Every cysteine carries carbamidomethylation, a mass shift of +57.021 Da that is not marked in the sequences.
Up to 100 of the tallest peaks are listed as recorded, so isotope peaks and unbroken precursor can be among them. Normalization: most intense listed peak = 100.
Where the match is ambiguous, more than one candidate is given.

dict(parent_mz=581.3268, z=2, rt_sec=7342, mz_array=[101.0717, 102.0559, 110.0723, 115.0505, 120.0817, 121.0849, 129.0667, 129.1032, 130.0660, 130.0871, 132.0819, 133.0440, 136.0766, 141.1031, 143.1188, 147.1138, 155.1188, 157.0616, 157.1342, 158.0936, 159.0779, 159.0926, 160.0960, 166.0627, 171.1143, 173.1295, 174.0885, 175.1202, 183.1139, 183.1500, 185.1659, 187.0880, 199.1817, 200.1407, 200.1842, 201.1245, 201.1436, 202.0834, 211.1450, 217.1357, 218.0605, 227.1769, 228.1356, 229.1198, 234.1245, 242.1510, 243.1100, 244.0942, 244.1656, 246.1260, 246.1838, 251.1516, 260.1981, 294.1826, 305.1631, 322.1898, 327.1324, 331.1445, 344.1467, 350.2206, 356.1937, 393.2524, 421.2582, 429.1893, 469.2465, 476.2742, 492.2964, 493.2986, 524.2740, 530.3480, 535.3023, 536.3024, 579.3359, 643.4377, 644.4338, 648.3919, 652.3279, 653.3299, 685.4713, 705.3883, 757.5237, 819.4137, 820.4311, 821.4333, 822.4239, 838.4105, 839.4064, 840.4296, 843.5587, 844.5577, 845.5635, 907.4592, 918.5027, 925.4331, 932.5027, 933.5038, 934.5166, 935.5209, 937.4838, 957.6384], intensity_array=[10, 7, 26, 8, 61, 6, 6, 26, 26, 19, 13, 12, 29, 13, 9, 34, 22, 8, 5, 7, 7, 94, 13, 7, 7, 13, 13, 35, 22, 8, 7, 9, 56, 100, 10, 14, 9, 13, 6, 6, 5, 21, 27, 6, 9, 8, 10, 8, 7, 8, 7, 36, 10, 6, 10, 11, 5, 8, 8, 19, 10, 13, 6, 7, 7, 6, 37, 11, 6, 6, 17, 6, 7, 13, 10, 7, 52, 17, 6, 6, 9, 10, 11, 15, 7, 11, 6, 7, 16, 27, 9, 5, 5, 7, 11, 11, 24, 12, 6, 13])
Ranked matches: {"NILNQWFVK": "confident, 99%"}
Mods: none | Chemical formula: C56H84N14O13 | Monoisotopic mass: 1160.6342 Da | Mass error: +4.1 ppm | Share of listed intensity explained: 33% | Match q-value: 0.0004 | Protein match: Acyl-coenzyme A diphosphatase SCS3 (SCS3, A0A1D8PM16) | Location: 53-61 | Neutral mass: 1160.639 Da | Order not fixed by the main ion series: N1-I2, N4-Q5
Ions assigned: 147.1138 -> y1, 246.1838 -> y2, 393.2524 -> y3, 579.3359 -> y4, 821.4333 -> y6, 934.5166 -> y7, 228.1356 -> b2, 129.1032 -> y1-H2O, 130.0871 -> y1-NH3, 200.1407 -> a2, 356.1937 -> int(LNQ), 429.1893 -> int(NQW), 101.0717 -> imm(Q), 120.0817 -> imm(F), 159.0926 -> imm(W), 121.0849 -> imm(F) M+1, 160.0960 -> imm(W) M+1, 201.1436 -> a2 M+1, 935.5209 -> y7 M+1
Probable co-eluting peptide: LHVANLGDSWCGLFR (3+, m/z 582.29): 175.1202 -> y1, 251.1516 -> b2, 322.1898 -> y2, 350.2206 -> b3, 421.2582 -> b4, 492.2964 -> y4, 535.3023 -> b5, 648.3919 -> b6, 652.3279 -> y5, 820.4311 -> b8, 838.4105 -> y6

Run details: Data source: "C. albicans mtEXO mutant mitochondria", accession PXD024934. The sample was prepared from Candida albicans. The study examines how loss of the main mitochondrial RNA-degrading complex (mtEXO) changes the mitochondrial proteome of Candida albicans. Proteins from mitochondria isolated from mutant and control strains were compared by LC-MS/MS. Conditions of this sample: material: isolated mitochondria; extract: FASP trypsin digest. Enzyme: trypsin. The instrument was LTQ Orbitrap Elite, and the fragmentation method was HCD.